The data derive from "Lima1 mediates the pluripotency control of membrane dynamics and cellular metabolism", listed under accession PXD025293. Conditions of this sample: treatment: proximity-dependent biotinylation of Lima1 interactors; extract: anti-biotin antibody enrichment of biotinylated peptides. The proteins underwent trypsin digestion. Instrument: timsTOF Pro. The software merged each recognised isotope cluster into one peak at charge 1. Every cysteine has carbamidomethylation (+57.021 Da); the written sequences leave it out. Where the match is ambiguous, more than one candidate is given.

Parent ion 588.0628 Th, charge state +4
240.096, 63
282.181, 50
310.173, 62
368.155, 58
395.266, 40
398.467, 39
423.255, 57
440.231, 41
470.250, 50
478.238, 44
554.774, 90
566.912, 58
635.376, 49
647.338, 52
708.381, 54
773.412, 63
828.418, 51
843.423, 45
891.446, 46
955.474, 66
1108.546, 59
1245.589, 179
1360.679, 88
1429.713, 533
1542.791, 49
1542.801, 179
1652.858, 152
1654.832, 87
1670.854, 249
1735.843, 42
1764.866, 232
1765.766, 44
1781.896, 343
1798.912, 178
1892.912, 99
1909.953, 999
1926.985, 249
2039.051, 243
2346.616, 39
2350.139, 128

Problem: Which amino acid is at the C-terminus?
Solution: Arginine, symbol R.

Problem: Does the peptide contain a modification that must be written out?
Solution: Yes, the peptide bears cyclisation to pyroglutamate on the N-terminus.

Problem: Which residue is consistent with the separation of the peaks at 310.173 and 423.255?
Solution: The observed gap, 113.082, agrees with the residue mass of leucine or isoleucine (L/I), 113.084.

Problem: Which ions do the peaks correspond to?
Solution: 440.23 is y3 +QHR; 843.42 is y6 +QQF; 1108.55 is y8 +HQ; 554.77 is y8(2+); 1245.59 is y9 +H; 1429.71 is y11 +AI; 1542.80 is y12 +I; 1670.85 is y13 +Q; 1798.91 is y14 +Q; 1926.99 is y15 +Q; 310.17 is b3 +(-17.03)-QVV; 423.26 is b4 +I; 1781.90 is y14-17; 891.45 is y14-17(2+); 1909.95 is y15-17; 955.47 is y15-17(2+); 282.18 is a3; 395.27 is a4

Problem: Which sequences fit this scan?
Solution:
  (-17.03)-QVVIQQQIAIHHQQQFQHR - 0.99

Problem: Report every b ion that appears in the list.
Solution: b3 and b4.

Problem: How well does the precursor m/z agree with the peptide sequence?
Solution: A theoretical m/z of 588.0635 puts the error at -1.2 ppm.

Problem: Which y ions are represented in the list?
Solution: y3, y6, y8, y9, y11, y12, y13, y14 and y15.

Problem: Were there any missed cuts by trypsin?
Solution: There are none.